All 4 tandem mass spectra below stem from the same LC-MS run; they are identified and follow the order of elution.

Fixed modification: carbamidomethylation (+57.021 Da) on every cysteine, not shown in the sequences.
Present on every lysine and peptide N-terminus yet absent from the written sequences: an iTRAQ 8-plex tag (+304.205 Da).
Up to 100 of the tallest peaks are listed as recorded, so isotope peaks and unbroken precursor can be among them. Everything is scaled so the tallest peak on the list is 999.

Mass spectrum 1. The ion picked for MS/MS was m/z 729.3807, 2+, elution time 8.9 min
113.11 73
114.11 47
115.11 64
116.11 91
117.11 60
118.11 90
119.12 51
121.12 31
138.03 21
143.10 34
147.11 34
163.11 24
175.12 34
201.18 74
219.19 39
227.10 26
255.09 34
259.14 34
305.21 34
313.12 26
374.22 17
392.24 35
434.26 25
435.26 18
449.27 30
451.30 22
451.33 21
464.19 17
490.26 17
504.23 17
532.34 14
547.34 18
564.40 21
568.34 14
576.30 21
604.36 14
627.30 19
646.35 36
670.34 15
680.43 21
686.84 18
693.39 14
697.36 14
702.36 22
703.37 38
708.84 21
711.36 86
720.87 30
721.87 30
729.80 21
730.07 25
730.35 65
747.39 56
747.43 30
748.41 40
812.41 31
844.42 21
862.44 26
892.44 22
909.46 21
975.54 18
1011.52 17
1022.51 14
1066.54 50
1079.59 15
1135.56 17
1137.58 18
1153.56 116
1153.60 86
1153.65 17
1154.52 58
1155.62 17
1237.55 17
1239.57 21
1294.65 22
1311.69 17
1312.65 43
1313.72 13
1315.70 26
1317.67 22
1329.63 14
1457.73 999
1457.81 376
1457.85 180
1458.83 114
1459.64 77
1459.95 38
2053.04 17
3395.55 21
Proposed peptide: SGFDTPVSSTR, probability 0.90
Marked peaks:
175.12  y1 +R
646.35  y6
747.39  y7 +T
862.44  y8 +D
1066.54  y10 +GF
392.24  b1 +S
449.27  b2 +G
711.36  b4 +FD
812.41  b5 +T
909.46  b6 +P
259.14  y2-NH3
844.42  y8-H2O
568.34  a3
720.87  parent-NH3^2+
113.11  reporter ion
114.11  reporter ion
115.11  reporter ion
116.11  reporter ion
117.11  reporter ion
118.11  reporter ion
119.12  reporter ion
121.12  reporter ion

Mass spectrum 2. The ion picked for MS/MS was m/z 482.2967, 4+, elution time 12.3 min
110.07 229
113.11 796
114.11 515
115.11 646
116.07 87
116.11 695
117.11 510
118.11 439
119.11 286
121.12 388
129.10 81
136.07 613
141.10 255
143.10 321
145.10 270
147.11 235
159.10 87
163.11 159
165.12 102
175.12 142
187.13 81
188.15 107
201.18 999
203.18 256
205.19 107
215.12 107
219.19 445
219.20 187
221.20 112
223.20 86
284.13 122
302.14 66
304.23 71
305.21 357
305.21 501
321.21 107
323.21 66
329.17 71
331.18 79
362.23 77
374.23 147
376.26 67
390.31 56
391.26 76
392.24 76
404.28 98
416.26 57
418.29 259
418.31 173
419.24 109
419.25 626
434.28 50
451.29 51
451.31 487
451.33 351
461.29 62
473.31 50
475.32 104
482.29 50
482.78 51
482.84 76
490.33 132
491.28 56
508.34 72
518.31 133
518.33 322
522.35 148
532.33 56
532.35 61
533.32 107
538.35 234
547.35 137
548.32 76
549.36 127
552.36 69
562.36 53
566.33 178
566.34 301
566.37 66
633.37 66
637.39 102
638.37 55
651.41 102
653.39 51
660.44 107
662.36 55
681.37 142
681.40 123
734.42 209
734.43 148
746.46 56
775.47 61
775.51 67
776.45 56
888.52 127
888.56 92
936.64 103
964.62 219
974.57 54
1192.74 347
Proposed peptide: IGGKLDPADK, probability 0.90
Marked peaks:
451.31  y1 +K
566.34  y2 +D
734.43  y4 +PA
418.29  b1 +I
475.32  b2 +G
532.33  b3 +G
964.62  b4 +K
1192.74  b6 +LD
548.32  y2-H2O
936.64  a4
305.21  intact tag
113.11  reporter ion
114.11  reporter ion
115.11  reporter ion
116.11  reporter ion
117.11  reporter ion
118.11  reporter ion
119.11  reporter ion
121.12  reporter ion

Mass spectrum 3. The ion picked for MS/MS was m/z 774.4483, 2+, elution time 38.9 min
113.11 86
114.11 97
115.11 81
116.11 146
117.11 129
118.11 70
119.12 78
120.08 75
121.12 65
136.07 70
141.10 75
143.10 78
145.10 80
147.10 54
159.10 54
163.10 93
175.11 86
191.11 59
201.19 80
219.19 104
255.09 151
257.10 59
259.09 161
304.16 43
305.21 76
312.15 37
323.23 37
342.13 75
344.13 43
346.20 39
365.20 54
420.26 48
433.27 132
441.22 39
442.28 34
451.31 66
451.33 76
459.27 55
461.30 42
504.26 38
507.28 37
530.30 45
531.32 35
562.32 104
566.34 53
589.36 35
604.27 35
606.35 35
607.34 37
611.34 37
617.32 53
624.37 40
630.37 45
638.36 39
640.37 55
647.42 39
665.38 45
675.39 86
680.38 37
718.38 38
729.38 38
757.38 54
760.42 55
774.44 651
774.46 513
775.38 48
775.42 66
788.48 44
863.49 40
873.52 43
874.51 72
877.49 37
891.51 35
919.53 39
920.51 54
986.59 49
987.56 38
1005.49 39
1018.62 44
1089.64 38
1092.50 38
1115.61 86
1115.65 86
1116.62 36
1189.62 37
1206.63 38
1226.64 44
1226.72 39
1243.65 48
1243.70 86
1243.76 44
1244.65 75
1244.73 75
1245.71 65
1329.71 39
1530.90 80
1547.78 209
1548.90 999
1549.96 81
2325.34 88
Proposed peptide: QEILMVAIGNR, probability 0.90
Marked peaks:
459.27  y4
530.30  y5 +A
760.42  y7 +MV
986.59  y9 +IL
1115.61  y10 +E
433.27  b1 +Q
562.32  b2 +E
675.39  b3 +I
788.48  b4 +L
919.53  b5 +M
1018.62  b6 +V
1089.64  b7 +A
647.42  a3
113.11  reporter ion
114.11  reporter ion
115.11  reporter ion
116.11  reporter ion
117.11  reporter ion
118.11  reporter ion
119.12  reporter ion
121.12  reporter ion
1116.62  y10 isotope

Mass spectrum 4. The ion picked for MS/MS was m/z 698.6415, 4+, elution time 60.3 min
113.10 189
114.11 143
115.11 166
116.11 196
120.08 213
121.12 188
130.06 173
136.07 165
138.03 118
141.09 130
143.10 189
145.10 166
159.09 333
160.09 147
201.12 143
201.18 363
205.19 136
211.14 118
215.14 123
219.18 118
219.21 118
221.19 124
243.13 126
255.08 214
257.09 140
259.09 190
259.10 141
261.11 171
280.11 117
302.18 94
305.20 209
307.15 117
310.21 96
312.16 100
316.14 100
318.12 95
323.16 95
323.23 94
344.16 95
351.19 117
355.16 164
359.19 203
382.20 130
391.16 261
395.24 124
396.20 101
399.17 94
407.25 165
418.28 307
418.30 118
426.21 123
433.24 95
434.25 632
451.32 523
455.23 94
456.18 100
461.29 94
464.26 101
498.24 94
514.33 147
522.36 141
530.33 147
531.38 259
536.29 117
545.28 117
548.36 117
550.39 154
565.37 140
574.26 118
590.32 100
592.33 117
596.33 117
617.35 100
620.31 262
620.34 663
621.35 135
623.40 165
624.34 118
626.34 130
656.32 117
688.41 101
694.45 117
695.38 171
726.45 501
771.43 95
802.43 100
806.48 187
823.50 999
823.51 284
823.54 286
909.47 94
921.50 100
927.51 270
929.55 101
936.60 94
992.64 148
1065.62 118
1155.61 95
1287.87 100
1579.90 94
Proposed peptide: EWPPLVEVANTWELPPVLIER, probability 0.99
Marked peaks:
530.33  y4
726.45  y6 +PV
823.50  y7 +P
936.60  y8 +L
1065.62  y9 +E
434.25  b1 +E
620.34  b2 +W
927.51  b5 +PPL
1155.61  b7 +VE
806.48  y7-NH3
617.35  y10-H2O^2+
310.21  int PLV
159.09  W immonium
113.10  reporter ion
114.11  reporter ion
115.11  reporter ion
116.11  reporter ion
121.12  reporter ion
621.35  b2 isotope

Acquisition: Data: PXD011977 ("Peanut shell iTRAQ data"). Sample source (organism): Arachis hypogaea. Recorded for this sample: run type: fraction series; material: shell; extract: high-pH reversed-phase peptide fraction; itraq channels: mixed treatment conditions. Digestion of the proteins employed trypsin. For these measurements the instrument was TripleTOF 5600.